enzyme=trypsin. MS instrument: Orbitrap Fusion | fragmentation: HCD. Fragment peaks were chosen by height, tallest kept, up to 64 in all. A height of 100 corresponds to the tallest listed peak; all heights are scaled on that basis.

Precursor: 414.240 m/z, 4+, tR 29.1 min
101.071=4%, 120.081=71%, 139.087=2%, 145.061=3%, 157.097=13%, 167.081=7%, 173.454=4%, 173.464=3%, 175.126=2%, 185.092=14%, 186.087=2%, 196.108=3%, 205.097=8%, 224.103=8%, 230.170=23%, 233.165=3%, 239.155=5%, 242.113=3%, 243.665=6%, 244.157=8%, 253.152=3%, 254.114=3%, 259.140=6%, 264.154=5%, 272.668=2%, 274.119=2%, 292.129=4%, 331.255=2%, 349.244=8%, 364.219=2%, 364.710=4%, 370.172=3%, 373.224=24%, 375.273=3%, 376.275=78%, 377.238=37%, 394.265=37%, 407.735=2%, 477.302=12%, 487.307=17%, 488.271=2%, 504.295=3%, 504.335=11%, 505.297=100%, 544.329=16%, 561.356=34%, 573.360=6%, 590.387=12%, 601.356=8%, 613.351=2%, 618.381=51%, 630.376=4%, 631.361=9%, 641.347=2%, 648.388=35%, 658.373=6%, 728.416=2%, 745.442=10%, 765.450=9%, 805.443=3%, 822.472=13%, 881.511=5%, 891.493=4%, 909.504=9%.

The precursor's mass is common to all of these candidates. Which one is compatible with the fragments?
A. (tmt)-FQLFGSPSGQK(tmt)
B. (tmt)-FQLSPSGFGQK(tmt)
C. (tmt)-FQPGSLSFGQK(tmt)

A; (tmt)-FQLFGSPSGQK(tmt). Match counts for b and y ions: 12 for A, 7 for B and 5 for C.

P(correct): 0.99
Assignments: 101.071 = Imm-Q | 120.081 = Imm-F | 145.061 = int. GS | 157.097 = int. SP-CO | 167.081 = int. SP-H2O | 185.092 = int. SP | 186.087 = int. GQ | 205.097 = int. FG | 224.103 = int. GSP-H2O | 230.170 = tag ion | 242.113 = int. GSP | 244.157 = y2-NH3++ | 272.668 = y3-NH3++ | 274.119 = int. FGS-H2O | 292.129 = int. FGS | 349.244 = a1+ | 364.219 = y5-H2O++ | 364.710 = y5-NH3++ | 370.172 = int. PSGQ | 373.224 = y5++ | 376.275 = y1+ | 377.238 = b1+ | 407.735 = y6-H2O++ | 477.302 = a2+ | 487.307 = y2-NH3+ | 488.271 = b2-NH3+ | 504.335 = y2+ | 505.297 = b2+ | 544.329 = y3-NH3+ | 561.356 = y3+ | 590.387 = a3+ | 601.356 = b3-NH3+ | 618.381 = b3+ | 630.376 = y4-H2O+ | 631.361 = y4-NH3+ | 648.388 = y4+ | 728.416 = y5-NH3+ | 745.442 = y5+ | 765.450 = b4+ | 805.443 = b5-NH3+ | 822.472 = b5+ | 881.511 = a6+ | 891.493 = b6-H2O+ | 909.504 = b6+